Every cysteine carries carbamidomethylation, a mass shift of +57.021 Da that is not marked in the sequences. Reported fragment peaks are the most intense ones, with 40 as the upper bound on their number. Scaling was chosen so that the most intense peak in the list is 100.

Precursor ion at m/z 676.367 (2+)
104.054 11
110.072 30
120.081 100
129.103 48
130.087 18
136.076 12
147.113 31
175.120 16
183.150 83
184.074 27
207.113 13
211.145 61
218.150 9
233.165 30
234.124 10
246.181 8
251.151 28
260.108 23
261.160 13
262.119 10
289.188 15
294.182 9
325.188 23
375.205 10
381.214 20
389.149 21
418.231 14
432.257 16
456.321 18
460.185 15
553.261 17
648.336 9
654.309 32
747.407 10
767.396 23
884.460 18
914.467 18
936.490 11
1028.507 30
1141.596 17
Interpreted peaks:
120.081 Imm-F
183.150 a2
211.145 b2
129.103 y1-H2O
654.309 y6
147.113 y1
233.165 internal FL-CO
1028.507 y9
767.396 y7
325.188 internal PLN
381.214 y3
914.467 y8
130.087 y1-NH3
1141.596 y10
553.261 y5
261.160 internal FL
375.205 internal LNF
234.124 internal NF-CO
262.119 internal NF
294.182 y2
ID: LPLNFLTGDSFK
Reliability: 99%
Close rivals: n/a
PTMs: none | Molecular formula: C64H98N14O18 | Share of listed intensity explained: 65% | Backbone bonds with an ion: 9 of 11 | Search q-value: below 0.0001 | Protein: NMDA receptor-regulated protein 1 (NCU07936, Q7S9Y2) | Taxon: Neurospora crassa | Neutral mass: 1350.719 Da | Order taken from the database: L1-P2, G8-D9

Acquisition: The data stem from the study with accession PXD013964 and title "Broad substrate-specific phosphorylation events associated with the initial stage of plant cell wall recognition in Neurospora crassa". Biological source: Neurospora crassa. Sample conditions: strain: FGSC 2489; genotype: wild type; medium: Vogel's salts, pre-grown on 2% sucrose; treatment: D-xylose; dose: 2 mM; time: 2 minute. Enzyme: trypsin. For these measurements the instrument was Q Exactive.